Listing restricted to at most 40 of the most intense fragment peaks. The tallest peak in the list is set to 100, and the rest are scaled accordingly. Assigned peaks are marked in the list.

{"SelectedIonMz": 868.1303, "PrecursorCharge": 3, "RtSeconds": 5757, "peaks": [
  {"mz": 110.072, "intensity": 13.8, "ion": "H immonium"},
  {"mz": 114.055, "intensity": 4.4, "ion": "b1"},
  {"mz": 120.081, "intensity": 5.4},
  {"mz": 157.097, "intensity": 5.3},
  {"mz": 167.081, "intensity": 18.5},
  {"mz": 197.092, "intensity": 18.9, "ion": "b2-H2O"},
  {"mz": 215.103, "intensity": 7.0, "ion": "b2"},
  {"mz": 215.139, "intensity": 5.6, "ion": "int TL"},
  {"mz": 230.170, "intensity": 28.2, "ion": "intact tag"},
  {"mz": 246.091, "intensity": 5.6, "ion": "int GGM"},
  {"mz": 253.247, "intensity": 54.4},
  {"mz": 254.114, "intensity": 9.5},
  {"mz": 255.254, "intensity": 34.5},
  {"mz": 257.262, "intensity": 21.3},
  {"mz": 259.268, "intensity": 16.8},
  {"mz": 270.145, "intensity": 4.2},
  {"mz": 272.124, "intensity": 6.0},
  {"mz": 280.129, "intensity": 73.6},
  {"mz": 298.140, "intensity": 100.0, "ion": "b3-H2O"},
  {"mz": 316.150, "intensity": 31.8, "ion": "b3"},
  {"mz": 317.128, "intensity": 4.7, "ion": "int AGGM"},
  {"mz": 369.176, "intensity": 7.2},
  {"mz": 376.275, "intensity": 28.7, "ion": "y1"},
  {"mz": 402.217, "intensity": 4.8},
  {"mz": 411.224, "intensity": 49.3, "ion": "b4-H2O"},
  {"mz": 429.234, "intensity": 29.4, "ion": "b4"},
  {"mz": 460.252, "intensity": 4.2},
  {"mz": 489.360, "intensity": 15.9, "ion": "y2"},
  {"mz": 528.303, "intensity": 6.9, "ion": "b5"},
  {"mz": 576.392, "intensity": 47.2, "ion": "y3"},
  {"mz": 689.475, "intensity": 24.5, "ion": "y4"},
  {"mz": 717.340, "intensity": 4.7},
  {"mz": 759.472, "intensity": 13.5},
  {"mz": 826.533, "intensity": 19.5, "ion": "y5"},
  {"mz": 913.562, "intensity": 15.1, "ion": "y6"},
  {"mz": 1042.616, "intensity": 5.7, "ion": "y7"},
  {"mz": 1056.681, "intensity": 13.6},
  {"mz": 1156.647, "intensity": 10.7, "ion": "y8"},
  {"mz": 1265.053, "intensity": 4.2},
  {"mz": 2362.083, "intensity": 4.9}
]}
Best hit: (ac)-ATTLVSSAGGMLAMLNESHLSLK(tmt), 99%
Mods: acetylation on the N-terminus and a TMT 6/10/11-plex tag on K23
Calculated mass: 2601.3709 Da
Precursor error: -0.7 ppm
Matched intensity: 61%
Bonds covered: 13 of 22
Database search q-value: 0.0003
Source protein: 26S proteasome non-ATPase regulatory subunit 1 homolog (KIW84_070205, A0A9D4ZTB4)
Residues: 2-24
Taxon: Pisum sativum

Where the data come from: The sample was prepared from Lathyrus oleraceus subsp. oleraceus. Sample conditions: material: seed protein isolate. The protein sample was treated with trypsin for digestion. Acquisition instrument: Q Exactive.